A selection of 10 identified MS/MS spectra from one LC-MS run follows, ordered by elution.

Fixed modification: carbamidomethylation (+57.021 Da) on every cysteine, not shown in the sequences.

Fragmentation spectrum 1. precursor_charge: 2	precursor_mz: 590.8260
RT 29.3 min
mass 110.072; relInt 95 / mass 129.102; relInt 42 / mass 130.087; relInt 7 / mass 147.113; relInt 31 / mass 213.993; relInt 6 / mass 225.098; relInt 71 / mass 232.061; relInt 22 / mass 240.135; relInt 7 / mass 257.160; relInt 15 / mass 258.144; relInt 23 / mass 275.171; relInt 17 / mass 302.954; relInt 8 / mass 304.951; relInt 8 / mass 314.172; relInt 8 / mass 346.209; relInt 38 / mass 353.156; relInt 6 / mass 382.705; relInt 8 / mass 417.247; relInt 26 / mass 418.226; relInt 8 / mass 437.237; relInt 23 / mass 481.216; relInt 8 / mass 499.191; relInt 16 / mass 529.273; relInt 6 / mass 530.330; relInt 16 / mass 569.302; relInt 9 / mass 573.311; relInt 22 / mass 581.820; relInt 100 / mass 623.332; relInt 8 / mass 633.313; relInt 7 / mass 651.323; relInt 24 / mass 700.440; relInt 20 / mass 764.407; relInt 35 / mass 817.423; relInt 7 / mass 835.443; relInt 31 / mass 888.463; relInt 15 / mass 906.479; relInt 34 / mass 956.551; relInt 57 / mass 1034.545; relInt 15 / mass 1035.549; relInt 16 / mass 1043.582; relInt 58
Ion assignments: prec-H2O++ at 581.82 | imm H at 110.07 | b2+ at 225.10 | y11+ at 1043.58 | y10+ at 956.55 | y1-H2O+ at 129.10 | y3+ at 346.21 | b8+ at 764.41 | b10+ at 906.48 | b9+ at 835.44 | y1+ at 147.11 | y4+ at 417.25 | b7+ at 651.32 | y2-NH3+ at 258.14 | y7+ at 700.44 | y2+ at 275.17 | y5+ at 530.33 | b11+ M+1 at 1035.55 | y2-H2O+ at 257.16 | b11+ at 1034.55 | b10-H2O+ at 888.46 | b5+ at 481.22 | b9++ at 418.23 | b8++ at 382.71 | b9-H2O+ at 817.42 | b7-H2O+ at 633.31 | y1-NH3+ at 130.09 | b4+ at 353.16
Call: HSGAQGLLAAQK
Match probability: 0.99
Alternatives: none in contention
Modified residues: none
Molecular formula: C50H85N17O16
Precursor mass error: +1.2 ppm
Intensity explained: 85%
Bonds covered: 9 of 11
Organism: Homo sapiens

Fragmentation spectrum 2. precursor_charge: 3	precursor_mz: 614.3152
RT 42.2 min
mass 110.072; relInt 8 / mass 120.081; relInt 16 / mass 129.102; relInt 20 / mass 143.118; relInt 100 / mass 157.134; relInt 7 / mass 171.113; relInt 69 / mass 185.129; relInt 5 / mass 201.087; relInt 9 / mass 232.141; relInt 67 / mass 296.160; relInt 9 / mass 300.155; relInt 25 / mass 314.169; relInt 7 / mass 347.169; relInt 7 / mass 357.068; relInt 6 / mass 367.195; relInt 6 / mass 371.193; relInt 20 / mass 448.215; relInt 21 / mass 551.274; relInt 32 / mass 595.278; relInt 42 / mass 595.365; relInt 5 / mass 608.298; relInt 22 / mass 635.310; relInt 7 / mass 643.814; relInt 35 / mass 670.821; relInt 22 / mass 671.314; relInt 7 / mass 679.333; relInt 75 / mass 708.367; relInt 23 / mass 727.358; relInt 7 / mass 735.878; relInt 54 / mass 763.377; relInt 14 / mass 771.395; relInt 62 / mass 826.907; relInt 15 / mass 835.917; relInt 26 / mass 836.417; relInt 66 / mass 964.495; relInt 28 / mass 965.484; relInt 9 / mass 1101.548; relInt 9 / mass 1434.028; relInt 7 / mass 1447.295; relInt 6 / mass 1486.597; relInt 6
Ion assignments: a2+ at 143.12 | y12++ at 679.33 | b2+ at 171.11 | y2+ at 232.14 | y7+ at 836.42 | y14++ at 771.40 | y13++ at 735.88 | y5+ at 595.28 | y11++ at 643.81 | y9++ at 551.27 | y8+ at 964.50 | y15++ at 835.92 | b3+ at 300.16 | y6+ at 708.37 | y10++ at 608.30 | y12-NH3++ at 670.82 | y4+ at 448.22 | b4+ at 371.19 | imm F at 120.08 | y15-H2O++ at 826.91 | int LEA-H2O at 296.16 | y9+ at 1101.55 | int EA at 201.09 | imm H at 110.07 | int AL-CO at 157.13 | y13-NH3++ at 727.36 | y11-NH3++ at 635.31 | int LEA at 314.17 | y3+ at 347.17 | int AL at 185.13
Call: GLEALAANHQQLFTDGR
Match probability: 0.99
Alternatives: none in contention
Modified residues: none
Molecular formula: C79H125N25O26
Precursor mass error: +0.5 ppm
Intensity explained: 91%
Bonds covered: 14 of 16
Organism: Homo sapiens

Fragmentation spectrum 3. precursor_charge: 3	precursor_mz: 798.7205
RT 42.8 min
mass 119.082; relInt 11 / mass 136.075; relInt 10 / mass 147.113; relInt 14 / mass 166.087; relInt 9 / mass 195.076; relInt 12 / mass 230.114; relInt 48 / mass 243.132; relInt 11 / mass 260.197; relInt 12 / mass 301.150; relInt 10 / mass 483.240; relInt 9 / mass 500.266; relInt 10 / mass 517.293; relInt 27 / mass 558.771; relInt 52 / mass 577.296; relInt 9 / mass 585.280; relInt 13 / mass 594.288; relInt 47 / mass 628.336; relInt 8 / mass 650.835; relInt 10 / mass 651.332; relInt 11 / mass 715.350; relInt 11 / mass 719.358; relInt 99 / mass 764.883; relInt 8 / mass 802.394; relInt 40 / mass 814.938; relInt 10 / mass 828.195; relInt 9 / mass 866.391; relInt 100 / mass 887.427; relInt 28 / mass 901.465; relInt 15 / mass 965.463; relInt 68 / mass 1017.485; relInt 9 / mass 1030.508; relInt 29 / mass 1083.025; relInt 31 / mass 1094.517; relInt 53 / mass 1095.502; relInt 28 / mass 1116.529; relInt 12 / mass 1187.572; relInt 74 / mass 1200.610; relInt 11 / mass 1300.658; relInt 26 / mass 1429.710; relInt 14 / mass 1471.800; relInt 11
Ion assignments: y7+ at 866.39 | y6+ at 719.36 | b11+ at 1187.57 | y8+ at 965.46 | y9+ at 1094.52 | b10++ at 558.77 | b2+ at 230.11 | b11++ at 594.29 | y7-CH4SO+ at 802.39 | y19++ at 1083.03 | y9-CH4SO+ at 1030.51 | y4+ at 517.29 | b12+ at 1300.66 | y8-CH4SO+ at 901.47 | y1+ at 147.11 | b13+ at 1429.71 | b11-H2O++ at 585.28 | b10+ at 1116.53 | y2+ at 260.20 | int LE at 243.13 | b12++ M+1 at 651.33 | b13++ at 715.35 | b3+ at 301.15 | imm Y at 136.08 | y4-NH3+ at 500.27 | b12++ at 650.84 | y8++ at 483.24 | b5+ at 577.30 | b14++ at 764.88
Call: TQALYHSSIDALEVM[Oxidation]SDQELK
Match probability: 0.99
Alternatives: none in contention
Modified residues: oxidation on M15
Molecular formula: C102H164N26O38S
Precursor mass error: -1.0 ppm
Intensity explained: 86%
Bonds covered: 12 of 20
Organism: Homo sapiens

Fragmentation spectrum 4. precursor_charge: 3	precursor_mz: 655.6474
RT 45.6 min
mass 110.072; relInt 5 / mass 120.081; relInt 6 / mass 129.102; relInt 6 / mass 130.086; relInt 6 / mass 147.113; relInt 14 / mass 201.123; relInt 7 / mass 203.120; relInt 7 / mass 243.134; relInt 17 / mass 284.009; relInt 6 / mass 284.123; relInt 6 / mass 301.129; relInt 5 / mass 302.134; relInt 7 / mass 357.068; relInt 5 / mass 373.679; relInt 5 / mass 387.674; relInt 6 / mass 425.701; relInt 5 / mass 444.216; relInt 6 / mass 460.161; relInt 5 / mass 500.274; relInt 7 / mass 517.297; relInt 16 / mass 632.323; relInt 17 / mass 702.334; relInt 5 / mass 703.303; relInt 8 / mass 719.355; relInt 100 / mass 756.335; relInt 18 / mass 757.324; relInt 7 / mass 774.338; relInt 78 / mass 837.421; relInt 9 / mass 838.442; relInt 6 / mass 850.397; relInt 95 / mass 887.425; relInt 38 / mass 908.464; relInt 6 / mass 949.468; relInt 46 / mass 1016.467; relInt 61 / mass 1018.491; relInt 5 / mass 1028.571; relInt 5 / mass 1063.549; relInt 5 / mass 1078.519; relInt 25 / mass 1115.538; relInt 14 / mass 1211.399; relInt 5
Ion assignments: y6+ at 719.36 | y7+ at 850.40 | b7+ at 774.34 | b9+ at 1016.47 | y8+ at 949.47 | b8+ at 887.43 | b7-H2O+ at 756.34 | y5+ at 632.32 | int LE at 243.13 | y4+ at 517.30 | y1+ at 147.11 | b10+ at 1115.54 | b6+ at 703.30 | int SI at 201.12 | y4-NH3+ at 500.27 | b8++ at 444.22 | b7++ at 387.67 | y1-H2O+ at 129.10 | y1-NH3+ at 130.09 | y7++ at 425.70 | imm H at 110.07 | b2+ at 301.13 | y6-NH3+ at 702.33
Call: YHSSIDALEVMSDQELK
Match probability: 0.99
Alternatives: none in contention
Modified residues: none
Molecular formula: C84H133N21O31S
Precursor mass error: +0.3 ppm
Intensity explained: 83%
Bonds covered: 10 of 16
Organism: Homo sapiens

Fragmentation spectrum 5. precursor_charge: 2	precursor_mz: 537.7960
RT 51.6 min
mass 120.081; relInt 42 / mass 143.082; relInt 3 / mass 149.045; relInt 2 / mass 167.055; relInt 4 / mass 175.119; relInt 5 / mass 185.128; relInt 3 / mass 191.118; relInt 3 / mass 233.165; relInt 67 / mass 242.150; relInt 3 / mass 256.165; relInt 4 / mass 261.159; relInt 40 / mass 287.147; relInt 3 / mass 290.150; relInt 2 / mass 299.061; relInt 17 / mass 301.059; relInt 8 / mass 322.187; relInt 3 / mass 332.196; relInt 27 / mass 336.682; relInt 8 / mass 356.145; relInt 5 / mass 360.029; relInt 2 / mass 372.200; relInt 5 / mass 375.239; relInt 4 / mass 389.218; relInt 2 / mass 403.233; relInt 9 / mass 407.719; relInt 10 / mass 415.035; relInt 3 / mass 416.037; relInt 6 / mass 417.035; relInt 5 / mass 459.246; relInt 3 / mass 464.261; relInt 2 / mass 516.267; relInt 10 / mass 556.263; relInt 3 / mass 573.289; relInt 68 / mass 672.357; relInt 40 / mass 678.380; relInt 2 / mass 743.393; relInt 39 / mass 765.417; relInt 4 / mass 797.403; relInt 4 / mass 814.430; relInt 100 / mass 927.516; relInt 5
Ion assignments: y8+ at 814.43 | y5+ at 573.29 | a2+ at 233.17 | imm F at 120.08 | b2+ at 261.16 | y6+ at 672.36 | y7+ at 743.39 | b3+ at 332.20 | y8++ at 407.72 | y4+ at 516.27 | b4+ at 403.23 | y6++ at 336.68 | y7++ at 372.20 | y1+ at 175.12 | y9+ at 927.52 | int LAA at 256.17 | y8-NH3+ at 797.40 | a4+ at 375.24 | y5-NH3+ at 556.26 | int LA at 185.13 | int AAV at 242.15 | y2+ at 322.19 | y3+ at 459.25 | y5++ at 287.15 | int AA at 143.08 | y9++ at 464.26
Call: FLAAVGGHFR
Match probability: 0.99
Alternatives: none in contention
Modified residues: none
Molecular formula: C51H75N15O11
Precursor mass error: +0.4 ppm
Intensity explained: 89%
Bonds covered: 9 of 9
Organism: Homo sapiens

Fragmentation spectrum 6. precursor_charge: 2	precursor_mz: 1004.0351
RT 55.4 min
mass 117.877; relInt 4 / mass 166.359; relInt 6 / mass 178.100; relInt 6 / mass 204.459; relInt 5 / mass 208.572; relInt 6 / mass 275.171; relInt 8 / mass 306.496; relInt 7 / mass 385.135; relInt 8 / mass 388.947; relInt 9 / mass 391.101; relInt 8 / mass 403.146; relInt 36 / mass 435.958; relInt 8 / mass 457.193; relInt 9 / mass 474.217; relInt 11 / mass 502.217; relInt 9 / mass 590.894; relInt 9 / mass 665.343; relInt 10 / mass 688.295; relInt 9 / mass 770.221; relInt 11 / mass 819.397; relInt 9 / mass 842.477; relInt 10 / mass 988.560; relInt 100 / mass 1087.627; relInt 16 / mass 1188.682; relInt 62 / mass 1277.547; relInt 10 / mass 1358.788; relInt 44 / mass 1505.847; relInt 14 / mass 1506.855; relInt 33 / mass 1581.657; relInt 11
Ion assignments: y10+ at 988.56 | y12+ at 1188.68 | y14+ at 1358.79 | b4+ at 403.15 | y11+ at 1087.63 | y15+ at 1505.85 | a5+ at 474.22 | y7+ at 665.34 | b7-H2O+ at 688.30 | b5+ at 502.22 | b8+ at 819.40 | b4-H2O+ at 385.14 | y3+ at 275.17
Call: TGEDVFGITVPLITSTTGAK
Match probability: 0.90
Alternatives: none in contention
Modified residues: none
Molecular formula: C89H147N21O31
Precursor mass error: -0.8 ppm
Intensity explained: 69%
Bonds covered: 8 of 19
Organism: Homo sapiens

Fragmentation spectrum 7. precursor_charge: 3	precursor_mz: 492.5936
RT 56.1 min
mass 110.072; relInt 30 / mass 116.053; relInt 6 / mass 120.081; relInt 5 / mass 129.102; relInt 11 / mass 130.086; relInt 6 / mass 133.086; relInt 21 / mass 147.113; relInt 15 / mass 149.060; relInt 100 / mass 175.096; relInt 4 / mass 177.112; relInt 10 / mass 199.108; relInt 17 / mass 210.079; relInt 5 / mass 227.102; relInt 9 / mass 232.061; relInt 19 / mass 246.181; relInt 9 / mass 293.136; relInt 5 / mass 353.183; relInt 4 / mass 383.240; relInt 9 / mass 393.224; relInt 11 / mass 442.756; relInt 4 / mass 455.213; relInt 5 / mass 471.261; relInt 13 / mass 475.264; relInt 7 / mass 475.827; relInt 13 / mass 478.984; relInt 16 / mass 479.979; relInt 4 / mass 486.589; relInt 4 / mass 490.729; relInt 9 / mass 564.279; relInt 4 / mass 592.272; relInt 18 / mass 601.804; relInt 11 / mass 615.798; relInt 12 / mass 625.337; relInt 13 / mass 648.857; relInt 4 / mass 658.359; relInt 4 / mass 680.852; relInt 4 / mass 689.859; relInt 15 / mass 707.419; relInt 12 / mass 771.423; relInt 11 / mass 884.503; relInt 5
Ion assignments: imm H at 110.07 | b5+ at 592.27 | a2+ at 199.11 | y1+ at 147.11 | y11++ at 689.86 | prec-CH4SO+++ at 471.26 | y10++ at 625.34 | y6-CH4SO+ at 707.42 | b10++ at 615.80 | y1-H2O+ at 129.10 | y6+ at 771.42 | y2+ at 246.18 | b2+ at 227.10 | y3+ at 383.24 | b8++ at 490.73 | y1-NH3+ at 130.09 | b4+ at 455.21 | y7+ at 884.50 | b6++ at 353.18 | y11-H2O++ at 680.85 | y7++ at 442.76 | a5+ at 564.28 | prec-H2O+++ at 486.59
Call: PEIDHIM[Oxidation]QLHVK
Match probability: 0.99
Alternatives: none in contention
Modified residues: oxidation on M7
Molecular formula: C65H106N18O19S
Precursor mass error: -0.9 ppm
Intensity explained: 49%
Bonds covered: 9 of 11
Organism: Homo sapiens

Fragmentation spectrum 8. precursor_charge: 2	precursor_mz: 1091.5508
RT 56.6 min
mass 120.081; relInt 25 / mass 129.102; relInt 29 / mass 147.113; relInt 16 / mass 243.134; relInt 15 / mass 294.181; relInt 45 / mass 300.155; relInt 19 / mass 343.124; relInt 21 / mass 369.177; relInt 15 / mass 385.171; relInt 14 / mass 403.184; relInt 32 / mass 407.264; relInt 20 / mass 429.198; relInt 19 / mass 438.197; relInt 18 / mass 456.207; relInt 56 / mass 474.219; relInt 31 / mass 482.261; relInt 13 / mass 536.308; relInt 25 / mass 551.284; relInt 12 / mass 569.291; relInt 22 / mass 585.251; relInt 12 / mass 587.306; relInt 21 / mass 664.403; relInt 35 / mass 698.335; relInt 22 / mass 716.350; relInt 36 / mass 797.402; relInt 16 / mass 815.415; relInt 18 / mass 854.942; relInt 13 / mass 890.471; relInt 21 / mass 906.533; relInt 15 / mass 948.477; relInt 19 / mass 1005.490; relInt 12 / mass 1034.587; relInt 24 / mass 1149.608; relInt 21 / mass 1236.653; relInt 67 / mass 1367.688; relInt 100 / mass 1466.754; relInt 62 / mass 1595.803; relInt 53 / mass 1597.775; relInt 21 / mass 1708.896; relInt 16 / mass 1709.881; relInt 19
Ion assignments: y11+ at 1367.69 | y10+ at 1236.65 | y12+ at 1466.75 | b5-H2O+ at 456.21 | y13+ at 1595.80 | y2+ at 294.18 | b7+ at 716.35 | y5+ at 664.40 | b4+ at 403.18 | b5+ at 474.22 | y1-H2O+ at 129.10 | imm F at 120.08 | y4+ at 536.31 | y8+ at 1034.59 | b6-H2O+ at 569.29 | b7-H2O+ at 698.34 | y9+ at 1149.61 | y15++ at 890.47 | b6+ at 587.31 | y3+ at 407.26 | int DALE at 429.20 | int IDA at 300.16 | b8+ at 815.42 | y14+ at 1708.90 | b8-H2O+ at 797.40 | y1+ at 147.11 | int LE at 243.13 | y7+ at 906.53 | b4-H2O+ at 385.17 | y14++ at 854.94
Call: SSIDALEVMSDQELKELFK
Match probability: 0.99
Alternatives: none in contention
Modified residues: none
Molecular formula: C95H156N22O34S
Precursor mass error: -0.2 ppm
Intensity explained: 85%
Bonds covered: 14 of 18
Organism: Homo sapiens

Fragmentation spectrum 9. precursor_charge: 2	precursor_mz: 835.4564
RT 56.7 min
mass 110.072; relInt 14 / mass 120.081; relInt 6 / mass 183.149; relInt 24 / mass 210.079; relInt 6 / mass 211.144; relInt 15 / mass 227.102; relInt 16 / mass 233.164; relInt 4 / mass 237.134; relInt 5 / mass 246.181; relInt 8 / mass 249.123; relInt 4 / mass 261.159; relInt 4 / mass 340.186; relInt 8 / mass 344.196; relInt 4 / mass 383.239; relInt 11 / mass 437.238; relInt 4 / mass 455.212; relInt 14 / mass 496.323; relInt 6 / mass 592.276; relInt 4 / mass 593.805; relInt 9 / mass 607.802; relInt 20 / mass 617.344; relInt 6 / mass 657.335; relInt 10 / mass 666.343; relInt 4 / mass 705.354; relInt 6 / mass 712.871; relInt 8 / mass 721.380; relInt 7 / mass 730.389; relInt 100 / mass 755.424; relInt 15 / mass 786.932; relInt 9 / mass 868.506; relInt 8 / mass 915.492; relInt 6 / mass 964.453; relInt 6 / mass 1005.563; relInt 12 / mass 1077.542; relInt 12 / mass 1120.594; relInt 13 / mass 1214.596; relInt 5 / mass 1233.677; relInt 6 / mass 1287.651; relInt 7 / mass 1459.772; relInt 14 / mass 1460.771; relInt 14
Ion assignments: y12++ at 730.39 | a2+ at 183.15 | int PE at 227.10 | b2+ at 211.14 | y6+ at 755.42 | int PEID at 455.21 | y12+ M+1 at 1460.77 | y12+ at 1459.77 | imm H at 110.07 | y9+ at 1120.59 | y8+ at 1005.56 | y3+ at 383.24 | y13++ at 786.93 | y2+ at 246.18 | b12++ at 712.87 | y7+ at 868.51 | int LPE at 340.19 | y12-H2O++ at 721.38 | int PEIDHI at 705.35 | y10++ at 617.34 | y10+ at 1233.68 | y4+ at 496.32 | b8+ at 915.49 | int HV at 237.13 | b4+ at 437.24 | int PEIDH at 592.28
Call: PLPEIDHIMQLHVK
Match probability: 0.99
Alternatives: none in contention
Modified residues: none
Molecular formula: C76H124N20O20S
Precursor mass error: -2.3 ppm
Intensity explained: 78%
Bonds covered: 10 of 13
Organism: Homo sapiens

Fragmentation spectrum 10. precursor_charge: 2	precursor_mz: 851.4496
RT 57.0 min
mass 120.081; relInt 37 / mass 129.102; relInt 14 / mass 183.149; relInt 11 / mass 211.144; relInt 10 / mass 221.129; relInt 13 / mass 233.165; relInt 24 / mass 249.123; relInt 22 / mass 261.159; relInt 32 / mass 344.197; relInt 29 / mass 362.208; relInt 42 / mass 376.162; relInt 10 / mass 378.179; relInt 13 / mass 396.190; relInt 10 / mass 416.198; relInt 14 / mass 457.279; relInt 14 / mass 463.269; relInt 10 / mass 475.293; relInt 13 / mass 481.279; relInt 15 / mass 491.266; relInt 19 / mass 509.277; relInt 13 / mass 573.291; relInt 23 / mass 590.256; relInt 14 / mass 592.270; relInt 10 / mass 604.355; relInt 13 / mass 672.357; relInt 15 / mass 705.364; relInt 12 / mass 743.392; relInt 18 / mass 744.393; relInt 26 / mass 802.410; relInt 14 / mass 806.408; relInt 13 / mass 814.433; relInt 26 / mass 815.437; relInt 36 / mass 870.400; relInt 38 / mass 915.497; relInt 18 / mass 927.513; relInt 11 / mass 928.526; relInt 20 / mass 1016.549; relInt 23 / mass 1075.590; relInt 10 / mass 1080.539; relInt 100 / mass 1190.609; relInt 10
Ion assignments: y9+ at 1080.54 | b3+ at 362.21 | y7+ at 870.40 | imm F at 120.08 | b2+ at 261.16 | b3-H2O+ at 344.20 | a2+ at 233.17 | int FT at 249.12 | b4-H2O+ at 491.27 | a4+ at 481.28 | y3+ at 416.20 | b4+ at 509.28 | int FTF-H2O at 378.18 | int FT-CO at 221.13 | b5-H2O+ at 604.36 | y7-CH4SO+ at 806.41 | int LP-CO at 183.15 | int PEIDH at 592.27 | int FTF at 396.19 | int LP at 211.14
Call: LFTFLPLPEIDHIM[Oxidation]
Match probability: 0.90
Alternatives: none in contention
Modified residues: oxidation on M14
Molecular formula: C82H124N16O21S
Precursor mass error: -0.1 ppm
Intensity explained: 59%
Bonds covered: 6 of 13
Organism: Homo sapiens

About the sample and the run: The sample is from Homo sapiens. Fragmentation technique: HCD.